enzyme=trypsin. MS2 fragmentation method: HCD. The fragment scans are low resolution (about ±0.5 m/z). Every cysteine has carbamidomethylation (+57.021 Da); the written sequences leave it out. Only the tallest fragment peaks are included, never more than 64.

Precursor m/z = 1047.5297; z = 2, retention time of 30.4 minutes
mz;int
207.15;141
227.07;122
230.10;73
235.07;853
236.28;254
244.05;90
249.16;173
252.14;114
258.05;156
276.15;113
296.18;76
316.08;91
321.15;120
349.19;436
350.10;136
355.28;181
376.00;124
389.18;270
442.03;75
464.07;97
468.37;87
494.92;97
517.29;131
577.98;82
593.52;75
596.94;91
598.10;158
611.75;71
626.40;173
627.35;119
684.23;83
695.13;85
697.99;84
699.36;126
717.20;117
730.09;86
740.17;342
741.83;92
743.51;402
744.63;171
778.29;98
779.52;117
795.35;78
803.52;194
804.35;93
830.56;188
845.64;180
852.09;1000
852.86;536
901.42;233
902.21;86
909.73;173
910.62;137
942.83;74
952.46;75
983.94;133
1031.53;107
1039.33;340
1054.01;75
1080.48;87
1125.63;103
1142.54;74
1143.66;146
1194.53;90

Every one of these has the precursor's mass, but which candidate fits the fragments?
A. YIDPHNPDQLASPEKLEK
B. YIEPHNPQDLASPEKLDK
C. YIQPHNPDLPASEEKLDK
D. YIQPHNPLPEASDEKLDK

YIDPHNPDQLASPEKLEK, labeled A. Matched b and y ions per candidate: 15 for A, 1 for B, 2 for C and 3 for D.

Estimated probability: 99%
Annotation: [(276.15, "y2+"), (389.18, "y3+"), (517.29, "y4+"), (743.51, "y6+"), (830.56, "y7+"), (901.42, "y8+"), (1142.54, "y10+"), (803.52, "y14++"), (852.09, "y15++"), (626.40, "b5+"), (740.17, "b6+"), (952.46, "b8+"), (1080.48, "b9+"), (1125.63, "y10-NH3+"), (249.16, "a2+"), (744.63, "y6+ isotope")]